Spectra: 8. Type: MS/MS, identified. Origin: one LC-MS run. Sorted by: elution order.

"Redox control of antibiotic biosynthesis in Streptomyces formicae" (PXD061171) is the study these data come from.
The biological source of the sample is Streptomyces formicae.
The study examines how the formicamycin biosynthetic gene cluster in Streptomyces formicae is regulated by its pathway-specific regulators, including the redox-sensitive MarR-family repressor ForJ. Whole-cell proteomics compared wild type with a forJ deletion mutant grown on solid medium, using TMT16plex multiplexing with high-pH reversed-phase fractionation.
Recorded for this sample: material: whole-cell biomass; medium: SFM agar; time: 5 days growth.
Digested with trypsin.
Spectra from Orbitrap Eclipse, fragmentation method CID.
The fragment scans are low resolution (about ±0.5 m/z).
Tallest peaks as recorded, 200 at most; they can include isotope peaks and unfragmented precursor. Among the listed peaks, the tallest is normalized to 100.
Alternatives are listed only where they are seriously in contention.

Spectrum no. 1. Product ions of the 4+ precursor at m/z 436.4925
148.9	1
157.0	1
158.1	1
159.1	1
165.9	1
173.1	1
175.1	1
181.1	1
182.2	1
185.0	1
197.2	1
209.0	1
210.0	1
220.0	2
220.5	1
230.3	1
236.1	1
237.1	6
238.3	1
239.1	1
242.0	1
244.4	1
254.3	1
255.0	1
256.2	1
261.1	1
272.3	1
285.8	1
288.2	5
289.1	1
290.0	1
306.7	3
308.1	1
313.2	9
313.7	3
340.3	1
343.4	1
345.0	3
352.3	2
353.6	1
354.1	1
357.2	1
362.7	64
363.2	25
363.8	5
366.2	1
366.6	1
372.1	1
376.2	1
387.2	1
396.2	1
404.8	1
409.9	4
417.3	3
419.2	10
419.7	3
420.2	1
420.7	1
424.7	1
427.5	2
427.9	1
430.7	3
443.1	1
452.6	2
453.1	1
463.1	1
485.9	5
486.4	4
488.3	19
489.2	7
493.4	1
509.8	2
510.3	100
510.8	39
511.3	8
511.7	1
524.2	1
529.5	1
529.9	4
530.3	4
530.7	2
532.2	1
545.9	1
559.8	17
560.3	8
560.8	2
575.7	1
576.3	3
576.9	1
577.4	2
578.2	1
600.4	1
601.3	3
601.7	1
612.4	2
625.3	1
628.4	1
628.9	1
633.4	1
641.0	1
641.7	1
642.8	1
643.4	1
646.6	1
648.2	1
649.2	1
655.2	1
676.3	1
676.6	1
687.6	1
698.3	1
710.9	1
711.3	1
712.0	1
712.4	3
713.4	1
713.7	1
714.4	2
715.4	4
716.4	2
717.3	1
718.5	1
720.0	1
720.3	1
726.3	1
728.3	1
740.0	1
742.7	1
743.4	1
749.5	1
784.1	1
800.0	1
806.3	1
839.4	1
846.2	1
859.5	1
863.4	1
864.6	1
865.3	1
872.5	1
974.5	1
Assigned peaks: 288.2 [y(2) +LR] | 417.3 [y(3) +E] | 488.3 [y(4) +A] | 362.7 [y(6)^2 +VH] | 576.3 [b(3) +[TMTpro]-SAL] | 510.3 [b(7)^2] | 559.8 [b(8)^2 +V] | 419.2 [b(9)^3 +H] | 313.2 [y(5)^2 or y(8)-H2O^3] | 489.2 [y(4) 13C]
Interpretation: [TMTpro]-SALGRDDVHAELR
Match confidence: 0.99
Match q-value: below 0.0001 | Source protein: Monooxygenase (KY5_6676, A0A291QJQ1) | Species: Streptomyces formicae

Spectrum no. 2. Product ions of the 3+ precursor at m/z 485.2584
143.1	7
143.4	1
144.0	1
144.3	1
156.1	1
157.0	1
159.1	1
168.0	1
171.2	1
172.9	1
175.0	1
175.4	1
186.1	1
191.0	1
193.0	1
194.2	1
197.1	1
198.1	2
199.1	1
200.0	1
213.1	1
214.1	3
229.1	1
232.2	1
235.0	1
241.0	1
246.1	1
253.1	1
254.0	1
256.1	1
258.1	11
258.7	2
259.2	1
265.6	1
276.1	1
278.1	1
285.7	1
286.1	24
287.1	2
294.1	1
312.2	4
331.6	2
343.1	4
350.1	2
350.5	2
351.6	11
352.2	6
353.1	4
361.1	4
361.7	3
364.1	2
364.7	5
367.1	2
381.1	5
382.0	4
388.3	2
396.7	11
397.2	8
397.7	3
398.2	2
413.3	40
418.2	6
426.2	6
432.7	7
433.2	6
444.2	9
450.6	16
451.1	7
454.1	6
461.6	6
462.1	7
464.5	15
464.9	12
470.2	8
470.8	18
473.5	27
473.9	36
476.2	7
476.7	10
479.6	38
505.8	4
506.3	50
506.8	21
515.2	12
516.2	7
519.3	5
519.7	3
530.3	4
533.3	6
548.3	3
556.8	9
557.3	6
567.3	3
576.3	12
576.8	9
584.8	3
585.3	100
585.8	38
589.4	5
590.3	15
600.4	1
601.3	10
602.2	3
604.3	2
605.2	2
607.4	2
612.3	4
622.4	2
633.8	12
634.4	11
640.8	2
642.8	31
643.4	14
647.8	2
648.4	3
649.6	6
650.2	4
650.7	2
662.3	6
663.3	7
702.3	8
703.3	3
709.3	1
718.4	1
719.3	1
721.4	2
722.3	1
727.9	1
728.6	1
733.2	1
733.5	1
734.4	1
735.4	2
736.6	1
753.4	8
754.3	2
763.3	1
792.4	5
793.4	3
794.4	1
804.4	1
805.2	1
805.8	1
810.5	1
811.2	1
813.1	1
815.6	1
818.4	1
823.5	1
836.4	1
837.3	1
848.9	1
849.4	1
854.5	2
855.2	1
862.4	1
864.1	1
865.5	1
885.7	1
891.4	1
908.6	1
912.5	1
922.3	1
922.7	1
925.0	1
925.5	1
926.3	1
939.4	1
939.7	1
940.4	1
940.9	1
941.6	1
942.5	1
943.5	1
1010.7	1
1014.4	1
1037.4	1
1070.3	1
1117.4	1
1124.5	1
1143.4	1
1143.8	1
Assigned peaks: 418.2 [y(3) +QDR] | 515.2 [y(4) +P] | 258.1 [y(4)^2] | 662.3 [y(5) +F] | 792.4 [b(5)] | 396.7 [b(5)^2] | 470.2 [b(6)^2 +F] | 479.6 [prec-H2O^3] | 793.4 [b(5) 13C]
Interpretation: [TMTpro]-TESVAFPQDR
Match confidence: 0.90
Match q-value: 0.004 | Source protein: Putative cytochrome P450 (KY5_6369c, A0A291QIN3) | Species: Streptomyces formicae

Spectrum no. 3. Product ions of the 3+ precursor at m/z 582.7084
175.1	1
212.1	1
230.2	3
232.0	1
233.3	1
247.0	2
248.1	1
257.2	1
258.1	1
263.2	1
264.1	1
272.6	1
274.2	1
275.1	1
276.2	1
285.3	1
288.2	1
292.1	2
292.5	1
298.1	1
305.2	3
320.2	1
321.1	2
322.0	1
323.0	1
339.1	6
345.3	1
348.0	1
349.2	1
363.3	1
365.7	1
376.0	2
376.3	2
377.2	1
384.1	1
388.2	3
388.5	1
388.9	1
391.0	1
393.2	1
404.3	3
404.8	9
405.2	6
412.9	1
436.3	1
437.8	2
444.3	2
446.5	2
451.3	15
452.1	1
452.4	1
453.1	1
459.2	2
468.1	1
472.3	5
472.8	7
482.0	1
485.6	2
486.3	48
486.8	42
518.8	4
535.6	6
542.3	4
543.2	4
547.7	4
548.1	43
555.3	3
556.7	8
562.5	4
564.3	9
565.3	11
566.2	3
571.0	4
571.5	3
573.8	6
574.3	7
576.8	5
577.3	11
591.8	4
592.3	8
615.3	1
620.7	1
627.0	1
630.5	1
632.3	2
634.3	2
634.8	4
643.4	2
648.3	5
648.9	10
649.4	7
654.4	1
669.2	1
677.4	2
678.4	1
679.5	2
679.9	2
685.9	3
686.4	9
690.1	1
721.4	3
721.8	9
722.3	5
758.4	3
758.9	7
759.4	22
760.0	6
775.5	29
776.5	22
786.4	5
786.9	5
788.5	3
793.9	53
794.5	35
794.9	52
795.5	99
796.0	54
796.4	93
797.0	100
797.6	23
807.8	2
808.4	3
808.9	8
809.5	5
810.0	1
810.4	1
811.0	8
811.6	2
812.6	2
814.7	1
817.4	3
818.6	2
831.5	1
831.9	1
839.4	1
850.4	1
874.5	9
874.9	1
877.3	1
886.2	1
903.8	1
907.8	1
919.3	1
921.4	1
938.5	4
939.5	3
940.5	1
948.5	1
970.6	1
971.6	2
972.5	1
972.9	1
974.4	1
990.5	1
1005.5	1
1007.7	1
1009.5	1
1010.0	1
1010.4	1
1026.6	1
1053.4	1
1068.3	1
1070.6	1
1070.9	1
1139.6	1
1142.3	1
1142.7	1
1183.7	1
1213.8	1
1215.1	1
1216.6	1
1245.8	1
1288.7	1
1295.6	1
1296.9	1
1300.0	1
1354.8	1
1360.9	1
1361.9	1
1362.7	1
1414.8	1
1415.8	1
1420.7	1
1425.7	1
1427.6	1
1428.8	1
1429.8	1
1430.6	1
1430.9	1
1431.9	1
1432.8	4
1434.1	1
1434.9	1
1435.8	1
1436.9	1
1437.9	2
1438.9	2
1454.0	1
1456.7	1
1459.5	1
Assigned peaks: 451.3 [y(1) +K[TMTpro]] | 564.3 [y(2) +I] | 775.5 [y(4) +PN] | 388.2 [y(4)^2] | 938.5 [y(5) +Y] | 685.9 [y(6)^2 +K[TMTpro]] | 376.3 [b(1) +[TMTpro]-A] | 404.8 [b(2)^2 +K[TMTpro]] | 971.6 [b(3) +Y] | 486.3 [b(3)^2] | 592.3 [b(5)^2 +PN] | 648.9 [b(6)^2 +I] | 939.5 [y(5) 13C] | 972.5 [b(3) 13C]
Interpretation: [TMTpro]-AK[TMTpro]YPNIK[TMTpro]
Match confidence: 0.90
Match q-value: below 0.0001 | Source protein: chitinase (KY5_5494c, A0A291QFX2) | Species: Streptomyces formicae

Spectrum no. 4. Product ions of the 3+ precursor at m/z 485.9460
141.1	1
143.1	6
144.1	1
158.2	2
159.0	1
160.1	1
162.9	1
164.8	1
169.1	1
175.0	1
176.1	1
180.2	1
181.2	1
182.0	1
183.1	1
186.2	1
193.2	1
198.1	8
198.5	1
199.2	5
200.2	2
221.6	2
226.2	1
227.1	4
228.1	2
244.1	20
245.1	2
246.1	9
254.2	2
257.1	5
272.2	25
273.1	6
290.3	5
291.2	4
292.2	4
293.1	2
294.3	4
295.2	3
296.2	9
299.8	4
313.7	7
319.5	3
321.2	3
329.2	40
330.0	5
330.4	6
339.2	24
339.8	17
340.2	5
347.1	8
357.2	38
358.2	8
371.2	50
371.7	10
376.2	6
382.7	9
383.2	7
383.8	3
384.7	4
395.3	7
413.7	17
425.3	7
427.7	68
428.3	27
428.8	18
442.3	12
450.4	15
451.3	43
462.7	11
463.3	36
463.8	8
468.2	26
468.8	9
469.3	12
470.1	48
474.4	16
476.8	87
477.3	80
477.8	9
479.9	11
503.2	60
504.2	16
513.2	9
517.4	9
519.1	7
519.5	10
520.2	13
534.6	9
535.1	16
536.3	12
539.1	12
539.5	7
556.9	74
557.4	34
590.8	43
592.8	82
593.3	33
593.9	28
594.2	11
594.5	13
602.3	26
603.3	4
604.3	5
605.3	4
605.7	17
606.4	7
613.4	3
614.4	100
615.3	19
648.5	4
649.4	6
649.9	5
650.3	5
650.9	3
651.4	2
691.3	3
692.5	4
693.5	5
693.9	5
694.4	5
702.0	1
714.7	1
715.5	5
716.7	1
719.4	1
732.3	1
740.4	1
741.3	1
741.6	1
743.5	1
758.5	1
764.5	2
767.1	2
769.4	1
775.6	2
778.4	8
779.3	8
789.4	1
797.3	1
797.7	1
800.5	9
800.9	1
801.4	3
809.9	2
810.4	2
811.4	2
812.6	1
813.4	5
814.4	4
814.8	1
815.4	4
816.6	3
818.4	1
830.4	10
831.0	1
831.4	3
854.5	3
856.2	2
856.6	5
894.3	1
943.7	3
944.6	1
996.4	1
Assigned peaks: 246.1 [y(2) +AR] | 503.2 [y(5) +GAE] | 602.3 [y(6) +V] | 715.5 [y(7) +L] | 830.4 [y(8) +D] | 442.3 [b(1) +[TMTpro]-H] | 513.2 [b(2) +A] | 371.2 [b(4)^2 +LD] | 854.5 [b(5) +L] | 427.7 [b(5)^2] | 477.3 [b(6)^2 +V] | 605.7 [b(9)^2 +GAE] | 504.2 [y(5) 13C] | 603.3 [y(6) 13C] | 716.7 [y(7) 13C]
Interpretation: [TMTpro]-HALDLVGAEAR
Match confidence: 0.99
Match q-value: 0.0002 | Source protein: N-formylglutamate deformylase (KY5_7528c, A0A291QM05) | Species: Streptomyces formicae

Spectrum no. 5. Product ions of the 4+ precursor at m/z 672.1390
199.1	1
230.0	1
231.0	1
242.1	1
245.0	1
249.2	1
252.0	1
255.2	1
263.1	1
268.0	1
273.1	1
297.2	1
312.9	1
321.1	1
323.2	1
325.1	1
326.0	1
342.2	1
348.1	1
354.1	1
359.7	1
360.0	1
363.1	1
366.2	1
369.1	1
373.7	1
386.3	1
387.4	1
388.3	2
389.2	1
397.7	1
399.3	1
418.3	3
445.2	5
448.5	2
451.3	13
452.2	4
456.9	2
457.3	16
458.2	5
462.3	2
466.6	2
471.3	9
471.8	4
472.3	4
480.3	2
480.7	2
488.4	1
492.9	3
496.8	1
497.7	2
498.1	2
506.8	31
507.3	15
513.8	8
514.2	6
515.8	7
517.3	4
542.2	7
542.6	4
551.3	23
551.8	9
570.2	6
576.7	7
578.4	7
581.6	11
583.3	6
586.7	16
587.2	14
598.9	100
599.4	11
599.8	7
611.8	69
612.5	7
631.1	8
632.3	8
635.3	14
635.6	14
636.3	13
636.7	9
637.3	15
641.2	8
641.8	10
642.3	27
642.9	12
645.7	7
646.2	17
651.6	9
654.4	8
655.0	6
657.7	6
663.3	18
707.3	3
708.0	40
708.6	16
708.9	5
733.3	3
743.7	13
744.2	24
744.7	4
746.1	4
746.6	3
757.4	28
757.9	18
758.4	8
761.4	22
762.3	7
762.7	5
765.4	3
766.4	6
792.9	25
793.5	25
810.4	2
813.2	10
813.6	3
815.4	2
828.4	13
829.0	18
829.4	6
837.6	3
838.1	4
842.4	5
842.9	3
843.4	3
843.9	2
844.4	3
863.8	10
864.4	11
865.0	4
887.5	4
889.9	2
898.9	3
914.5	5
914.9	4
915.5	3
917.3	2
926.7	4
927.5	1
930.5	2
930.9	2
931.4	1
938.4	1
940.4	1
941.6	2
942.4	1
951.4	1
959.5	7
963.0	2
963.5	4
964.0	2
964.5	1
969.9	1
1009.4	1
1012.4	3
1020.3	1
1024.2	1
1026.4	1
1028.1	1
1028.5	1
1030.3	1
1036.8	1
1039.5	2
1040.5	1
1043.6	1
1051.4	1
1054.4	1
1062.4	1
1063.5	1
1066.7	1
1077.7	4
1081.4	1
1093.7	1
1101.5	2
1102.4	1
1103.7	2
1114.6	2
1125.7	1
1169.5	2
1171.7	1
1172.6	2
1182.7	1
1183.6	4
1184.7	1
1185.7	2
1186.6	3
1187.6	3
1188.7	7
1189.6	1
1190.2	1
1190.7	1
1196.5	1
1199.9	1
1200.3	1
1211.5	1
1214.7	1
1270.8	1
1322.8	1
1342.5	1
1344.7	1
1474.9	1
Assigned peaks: 457.3 [y(5)] | 513.8 [y(7)^2 +HK[TMTpro]] | 598.9 [y(9)^2 +GL] | 708.0 [y(11)^2 +AF] | 757.4 [y(12)^2 +V] | 792.9 [y(13)^2 +A] | 829.0 [y(14)^2 +A] | 864.4 [y(15)^2 +A] | 914.5 [y(16)^2 +T] | 418.3 [b(1) +[TMTpro]-I] | 517.3 [b(2) +V] | 632.3 [b(3) +D] | 761.4 [b(4) +E] | 959.5 [b(6) +PT] | 1172.6 [b(9) +AAA] | 744.2 [b(16)^3] | 458.2 [y(5) 13C] | 762.3 [b(4) 13C]
Interpretation: [TMTpro]-IVDEPTAAAVAFGLHK[TMTpro]PGGAR
Match confidence: 0.99
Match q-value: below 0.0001 | Source protein: Chaperone protein DnaK (KY5_6294c, A0A291QIA0) | Species: Streptomyces formicae

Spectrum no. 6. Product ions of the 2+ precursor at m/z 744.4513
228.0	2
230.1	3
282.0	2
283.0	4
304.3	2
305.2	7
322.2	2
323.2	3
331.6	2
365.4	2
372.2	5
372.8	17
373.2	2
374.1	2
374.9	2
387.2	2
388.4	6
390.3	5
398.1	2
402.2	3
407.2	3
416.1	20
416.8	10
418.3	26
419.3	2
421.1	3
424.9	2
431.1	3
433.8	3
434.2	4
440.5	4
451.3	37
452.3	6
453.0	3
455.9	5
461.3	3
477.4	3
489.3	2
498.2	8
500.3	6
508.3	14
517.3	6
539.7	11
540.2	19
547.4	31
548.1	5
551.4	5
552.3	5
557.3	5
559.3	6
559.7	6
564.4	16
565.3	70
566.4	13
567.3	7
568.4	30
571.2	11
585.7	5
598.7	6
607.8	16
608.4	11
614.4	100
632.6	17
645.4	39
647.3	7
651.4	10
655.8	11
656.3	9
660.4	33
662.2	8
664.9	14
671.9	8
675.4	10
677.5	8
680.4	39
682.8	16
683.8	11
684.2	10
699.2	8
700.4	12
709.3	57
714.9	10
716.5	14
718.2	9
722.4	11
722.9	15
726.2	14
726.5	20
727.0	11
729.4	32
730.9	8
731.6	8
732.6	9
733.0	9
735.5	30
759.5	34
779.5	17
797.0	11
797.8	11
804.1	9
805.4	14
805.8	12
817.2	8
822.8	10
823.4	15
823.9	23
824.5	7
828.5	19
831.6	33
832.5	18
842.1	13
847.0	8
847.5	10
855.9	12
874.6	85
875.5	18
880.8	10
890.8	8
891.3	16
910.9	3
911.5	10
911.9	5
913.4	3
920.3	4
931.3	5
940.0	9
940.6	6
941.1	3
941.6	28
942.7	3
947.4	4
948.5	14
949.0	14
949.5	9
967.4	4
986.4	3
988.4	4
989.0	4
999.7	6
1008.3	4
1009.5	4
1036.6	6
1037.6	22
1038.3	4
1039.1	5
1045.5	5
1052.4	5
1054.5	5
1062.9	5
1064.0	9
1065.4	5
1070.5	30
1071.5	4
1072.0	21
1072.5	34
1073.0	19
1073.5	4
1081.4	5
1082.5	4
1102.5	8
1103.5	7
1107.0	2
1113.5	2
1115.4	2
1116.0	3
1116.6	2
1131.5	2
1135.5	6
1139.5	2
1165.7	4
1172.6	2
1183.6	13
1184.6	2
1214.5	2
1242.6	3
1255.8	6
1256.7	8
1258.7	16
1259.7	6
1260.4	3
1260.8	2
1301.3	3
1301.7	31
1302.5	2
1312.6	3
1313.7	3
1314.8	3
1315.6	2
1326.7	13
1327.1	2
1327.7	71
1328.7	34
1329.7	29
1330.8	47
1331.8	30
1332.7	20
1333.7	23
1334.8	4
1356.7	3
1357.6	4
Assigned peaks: 451.3 [y(1) +K[TMTpro]] | 614.4 [y(2) +Y] | 729.4 [y(3) +D] | 828.5 [y(4) +V] | 941.6 [y(5) +L] | 1070.5 [y(6) +E] | 418.3 [b(1) +[TMTpro]-L] | 547.4 [b(2) +E] | 660.4 [b(3) +L] | 759.5 [b(4) +V] | 874.6 [b(5) +D] | 1037.6 [b(6) +Y] | 390.3 [a(1)] | 735.5 [prec-H2O^2] | 419.3 [b(1) 13C] | 452.3 [y(1) 13C] | 875.5 [b(5) 13C] | 942.7 [y(5) 13C] | 1071.5 [y(6) 13C]
Interpretation: [TMTpro]-LELVDYK[TMTpro]
Match confidence: 0.99
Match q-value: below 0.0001

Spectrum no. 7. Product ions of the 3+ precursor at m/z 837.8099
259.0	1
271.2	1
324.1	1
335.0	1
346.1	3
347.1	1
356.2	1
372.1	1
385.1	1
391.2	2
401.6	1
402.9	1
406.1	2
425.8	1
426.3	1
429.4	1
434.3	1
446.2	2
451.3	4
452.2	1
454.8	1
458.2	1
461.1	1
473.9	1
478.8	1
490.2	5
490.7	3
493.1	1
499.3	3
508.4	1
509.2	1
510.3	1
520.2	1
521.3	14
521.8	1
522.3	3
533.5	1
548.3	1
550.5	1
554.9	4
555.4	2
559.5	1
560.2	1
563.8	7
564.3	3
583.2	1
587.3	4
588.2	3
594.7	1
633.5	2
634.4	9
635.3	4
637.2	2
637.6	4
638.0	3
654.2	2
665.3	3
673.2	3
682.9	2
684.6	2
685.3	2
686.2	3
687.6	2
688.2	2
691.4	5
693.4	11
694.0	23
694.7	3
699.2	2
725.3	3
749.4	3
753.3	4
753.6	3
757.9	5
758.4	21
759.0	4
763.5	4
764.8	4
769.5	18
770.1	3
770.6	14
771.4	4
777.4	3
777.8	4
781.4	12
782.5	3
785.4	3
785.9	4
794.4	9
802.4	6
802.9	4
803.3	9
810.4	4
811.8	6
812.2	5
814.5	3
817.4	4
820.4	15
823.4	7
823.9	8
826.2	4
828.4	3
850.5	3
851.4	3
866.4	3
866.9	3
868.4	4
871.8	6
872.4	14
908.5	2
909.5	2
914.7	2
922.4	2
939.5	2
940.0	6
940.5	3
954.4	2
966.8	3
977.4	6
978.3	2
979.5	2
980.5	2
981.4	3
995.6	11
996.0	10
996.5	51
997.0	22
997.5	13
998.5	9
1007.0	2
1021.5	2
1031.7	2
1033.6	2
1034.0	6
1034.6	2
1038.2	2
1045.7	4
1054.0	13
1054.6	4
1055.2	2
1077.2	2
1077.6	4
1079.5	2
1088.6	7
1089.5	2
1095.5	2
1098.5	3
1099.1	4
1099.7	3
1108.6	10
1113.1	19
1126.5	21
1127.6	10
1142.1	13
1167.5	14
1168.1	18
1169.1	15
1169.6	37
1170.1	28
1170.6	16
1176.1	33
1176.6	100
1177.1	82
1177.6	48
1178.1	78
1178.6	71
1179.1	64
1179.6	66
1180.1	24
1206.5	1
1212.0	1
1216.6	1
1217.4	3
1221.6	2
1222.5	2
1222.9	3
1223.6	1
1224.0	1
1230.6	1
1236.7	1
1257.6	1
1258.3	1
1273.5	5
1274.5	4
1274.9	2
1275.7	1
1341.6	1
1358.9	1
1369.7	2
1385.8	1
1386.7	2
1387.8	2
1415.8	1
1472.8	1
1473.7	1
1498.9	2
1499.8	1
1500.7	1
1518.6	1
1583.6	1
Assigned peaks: 446.2 [y(4)] | 769.5 [y(7) +PLL] | 693.4 [y(12)^2] | 758.4 [y(13)^2 +E] | 996.5 [y(17)^2] | 1054.0 [y(18)^2 +D] | 406.1 [b(1) +[TMTpro]-T] | 521.3 [b(2) +D] | 634.4 [b(3) +I] | 781.4 [b(4) +F] | 868.4 [b(5) +S] | 1126.5 [b(7) +EE] | 1273.5 [b(8) +F] | 1386.7 [b(9) +L] | 872.4 [b(12)^2 +LSR] | 1113.1 [b(17)^2] | 1169.6 [b(18)^2 +I] | 1108.6 [b(7)-H2O or y(10)-NH3] | 635.3 [b(3) 13C] | 782.5 [b(4) 13C] | 1127.6 [b(7) 13C] | 1274.5 [b(8) 13C] | 1387.8 [b(9) 13C]
Interpretation: [TMTpro]-TDIFSEEFLLSRPLLSAIR
Match confidence: 0.90
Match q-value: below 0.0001 | Source protein: MoxR-like ATPase (KY5_0457, A0A291Q1V2) | Species: Streptomyces formicae

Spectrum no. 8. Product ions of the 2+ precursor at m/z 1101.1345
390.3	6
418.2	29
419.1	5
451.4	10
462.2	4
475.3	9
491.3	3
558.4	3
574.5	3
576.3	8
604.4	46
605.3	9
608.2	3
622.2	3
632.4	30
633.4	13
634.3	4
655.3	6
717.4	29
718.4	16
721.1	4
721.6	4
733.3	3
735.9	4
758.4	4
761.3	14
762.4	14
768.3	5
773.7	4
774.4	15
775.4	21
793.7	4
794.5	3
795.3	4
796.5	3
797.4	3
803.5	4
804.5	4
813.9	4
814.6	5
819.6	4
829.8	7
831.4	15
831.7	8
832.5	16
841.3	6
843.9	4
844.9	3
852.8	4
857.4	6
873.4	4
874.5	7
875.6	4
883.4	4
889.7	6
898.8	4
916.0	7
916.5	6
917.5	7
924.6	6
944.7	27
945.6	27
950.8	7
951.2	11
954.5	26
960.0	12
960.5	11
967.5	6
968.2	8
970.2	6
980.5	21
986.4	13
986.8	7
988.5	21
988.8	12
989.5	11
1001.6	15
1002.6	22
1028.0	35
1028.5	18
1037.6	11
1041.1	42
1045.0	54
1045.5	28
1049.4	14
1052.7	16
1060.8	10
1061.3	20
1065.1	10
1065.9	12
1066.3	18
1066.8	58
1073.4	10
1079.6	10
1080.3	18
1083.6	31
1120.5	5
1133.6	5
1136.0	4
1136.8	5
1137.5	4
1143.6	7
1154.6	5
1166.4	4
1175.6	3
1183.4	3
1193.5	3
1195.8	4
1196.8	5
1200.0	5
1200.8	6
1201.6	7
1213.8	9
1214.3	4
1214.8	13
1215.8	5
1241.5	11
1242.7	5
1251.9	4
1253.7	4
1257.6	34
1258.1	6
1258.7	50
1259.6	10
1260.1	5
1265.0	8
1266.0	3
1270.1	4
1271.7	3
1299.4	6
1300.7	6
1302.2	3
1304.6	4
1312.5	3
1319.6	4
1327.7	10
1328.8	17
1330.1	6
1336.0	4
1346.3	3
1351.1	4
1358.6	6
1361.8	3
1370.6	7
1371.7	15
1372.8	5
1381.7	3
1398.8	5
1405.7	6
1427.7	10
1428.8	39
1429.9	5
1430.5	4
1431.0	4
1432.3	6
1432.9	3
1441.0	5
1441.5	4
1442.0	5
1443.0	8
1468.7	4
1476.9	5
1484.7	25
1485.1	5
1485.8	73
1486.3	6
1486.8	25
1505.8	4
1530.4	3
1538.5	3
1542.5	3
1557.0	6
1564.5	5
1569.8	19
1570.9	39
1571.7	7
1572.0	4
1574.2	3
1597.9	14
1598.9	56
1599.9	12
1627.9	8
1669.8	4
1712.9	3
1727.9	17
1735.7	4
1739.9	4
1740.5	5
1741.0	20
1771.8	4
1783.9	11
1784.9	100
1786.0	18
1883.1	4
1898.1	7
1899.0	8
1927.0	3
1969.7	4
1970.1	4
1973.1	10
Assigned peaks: 462.2 [y(3) +WTR] | 632.4 [y(5) +GL] | 761.3 [y(6) +E] | 874.5 [y(7) +L] | 988.5 [y(8) +N] | 1257.6 [y(11) +GVL] | 1427.7 [y(13) +GL] | 1484.7 [y(14) +G] | 1597.9 [y(15) +L] | 1783.9 [y(17) +GE] | 418.2 [b(1) +[TMTpro]-I] | 475.3 [b(2) +G] | 604.4 [b(3) +E] | 717.4 [b(4) +L] | 774.4 [b(5) +G] | 831.4 [b(6) +G] | 944.7 [b(7) +L] | 1001.6 [b(8) +G] | 1213.8 [b(10) +VL] | 1327.7 [b(11) +N] | 1569.8 [b(13) +LE] | 1739.9 [b(15) +GL] | 857.4 [y(7)-NH3] | 1195.8 [b(10)-H2O] | 390.3 [a(1)] | 576.3 [a(3)] | 803.5 [a(6)] | 419.1 [b(1) 13C] | 605.3 [b(3) 13C] | 633.4 [y(5) 13C] | 718.4 [b(4) 13C] | 875.6 [y(7) 13C]
Interpretation: [TMTpro]-IGELGGLGVLNLEGLWTR
Match confidence: 0.99
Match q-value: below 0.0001